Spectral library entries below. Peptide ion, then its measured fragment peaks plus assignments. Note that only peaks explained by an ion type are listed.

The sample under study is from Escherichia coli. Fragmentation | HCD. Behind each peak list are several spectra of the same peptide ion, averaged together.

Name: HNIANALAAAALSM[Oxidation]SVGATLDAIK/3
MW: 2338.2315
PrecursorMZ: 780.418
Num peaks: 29
110.071 22 imm(H)
129.102 23 y1-H2O+
130.087 17 y1-NH3+
147.113 34 y1+
187.144 10 TL-CO internal
201.123 16 LS internal
215.139 11 TL internal
260.198 11 y2+
367.700 22 b7++
403.220 75 b8++
438.738 100 b9++
474.257 79 b10++
509.775 38 b11++
609.832 8 b13++
621.310 21 b6+
660.392 16 y6+
731.425 14 y7+
734.394 25 b7+
771.425 45 y8-NH3+
788.450 68 y8+
805.430 31 b8+
876.464 25 b9+
887.519 26 y9+
947.502 27 b10+
974.549 35 y10+
1018.539 40 b11+
1131.623 17 b12+
1144.619 18 y12-CH4SO+
1208.624 32 y12+
Confidence: confident, 99%